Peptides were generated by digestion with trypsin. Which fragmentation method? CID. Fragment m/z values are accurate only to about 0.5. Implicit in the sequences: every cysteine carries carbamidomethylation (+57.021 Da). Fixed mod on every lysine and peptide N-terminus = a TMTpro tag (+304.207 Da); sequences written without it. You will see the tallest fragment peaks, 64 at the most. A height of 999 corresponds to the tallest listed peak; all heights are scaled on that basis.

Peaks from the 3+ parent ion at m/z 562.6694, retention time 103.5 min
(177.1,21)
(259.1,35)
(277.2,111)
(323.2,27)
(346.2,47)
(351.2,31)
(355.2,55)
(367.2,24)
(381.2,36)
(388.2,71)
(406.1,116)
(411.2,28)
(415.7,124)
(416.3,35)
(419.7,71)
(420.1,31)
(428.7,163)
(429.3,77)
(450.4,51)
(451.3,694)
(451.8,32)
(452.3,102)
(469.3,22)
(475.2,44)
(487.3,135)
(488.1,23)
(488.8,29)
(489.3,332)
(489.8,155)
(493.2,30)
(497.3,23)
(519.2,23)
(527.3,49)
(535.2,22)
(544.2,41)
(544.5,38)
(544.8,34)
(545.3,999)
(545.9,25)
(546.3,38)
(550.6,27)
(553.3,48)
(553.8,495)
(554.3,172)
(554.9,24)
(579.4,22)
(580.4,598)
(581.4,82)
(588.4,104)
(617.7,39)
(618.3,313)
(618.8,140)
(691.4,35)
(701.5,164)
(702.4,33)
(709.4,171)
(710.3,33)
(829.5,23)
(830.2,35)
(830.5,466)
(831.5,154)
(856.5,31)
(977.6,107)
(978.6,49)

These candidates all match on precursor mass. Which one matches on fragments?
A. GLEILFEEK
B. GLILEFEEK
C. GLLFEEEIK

B: GLILEFEEK.

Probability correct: 99%
Annotated peaks: 351.2 b4++ | 355.2 y3++ | 415.7 b5++ | 428.7 y4++ | 451.3 y1 | 475.2 b2 | 489.3 b6++ | 493.2 y5++ | 553.8 b7++ | 580.4 y2 | 581.4 y2 isotope | 588.4 b3 | 618.3 b8++ | 691.4 y3-H2O | 701.5 b4 | 702.4 b4 isotope | 709.4 y3 | 710.3 y3 isotope | 830.5 b5 | 831.5 b5 isotope | 856.5 y4 | 977.6 b6 | 978.6 b6 isotope